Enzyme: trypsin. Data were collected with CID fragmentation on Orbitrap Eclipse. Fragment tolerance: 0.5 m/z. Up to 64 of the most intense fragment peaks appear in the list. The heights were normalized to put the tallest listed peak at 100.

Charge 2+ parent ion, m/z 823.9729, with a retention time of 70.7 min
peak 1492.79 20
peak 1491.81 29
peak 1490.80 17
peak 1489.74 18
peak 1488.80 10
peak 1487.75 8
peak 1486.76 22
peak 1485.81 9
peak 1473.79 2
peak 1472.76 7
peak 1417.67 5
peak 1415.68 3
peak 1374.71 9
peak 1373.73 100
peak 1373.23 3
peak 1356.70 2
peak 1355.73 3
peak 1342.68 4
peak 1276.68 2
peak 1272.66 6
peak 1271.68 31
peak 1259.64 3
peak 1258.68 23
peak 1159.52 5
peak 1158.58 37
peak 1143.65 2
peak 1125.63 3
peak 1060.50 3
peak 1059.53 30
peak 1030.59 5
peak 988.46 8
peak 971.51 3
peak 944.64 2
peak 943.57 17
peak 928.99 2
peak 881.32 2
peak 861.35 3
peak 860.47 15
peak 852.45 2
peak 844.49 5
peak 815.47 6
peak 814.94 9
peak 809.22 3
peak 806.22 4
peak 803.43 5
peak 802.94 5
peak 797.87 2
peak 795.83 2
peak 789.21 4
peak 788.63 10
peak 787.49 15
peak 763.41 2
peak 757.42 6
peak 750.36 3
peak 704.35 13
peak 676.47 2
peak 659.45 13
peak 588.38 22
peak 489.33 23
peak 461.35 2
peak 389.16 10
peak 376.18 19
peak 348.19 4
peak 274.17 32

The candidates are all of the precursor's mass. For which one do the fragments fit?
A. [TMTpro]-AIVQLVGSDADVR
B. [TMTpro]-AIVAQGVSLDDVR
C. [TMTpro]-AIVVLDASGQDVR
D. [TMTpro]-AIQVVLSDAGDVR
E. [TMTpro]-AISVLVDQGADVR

B, peptide [TMTpro]-AIVAQGVSLDDVR. Counting the matched b and y ions gives 12 for A, 21 for B, 11 for C, 12 for D and 10 for E.

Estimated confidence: 0.99
Fragment ions: {"274.17": "y2+", "348.19": "a1+", "376.18": "b1+", "389.16": "y3+", "461.35": "a2+", "489.33": "b2+", "588.38": "b3+", "659.45": "b4+", "704.35": "y6+", "787.49": "b5+", "788.63": "b5+ isotope", "803.43": "y7+", "814.94": "precursor-H2O++", "844.49": "b6+", "860.47": "y8+", "861.35": "y8+ isotope", "943.57": "b7+", "944.64": "b7+ isotope", "971.51": "y9-NH3+", "988.46": "y9+", "1030.59": "b8+", "1059.53": "y10+", "1060.50": "y10+ isotope", "1125.63": "b9-H2O+", "1143.65": "b9+", "1158.58": "y11+", "1159.52": "y11+ isotope", "1258.68": "b10+", "1259.64": "b10+ isotope", "1271.68": "y12+", "1272.66": "y12+ isotope", "1355.73": "b11-H2O+", "1373.73": "b11+", "1374.71": "b11+ isotope", "1472.76": "b12+", "1473.79": "b12+ isotope"}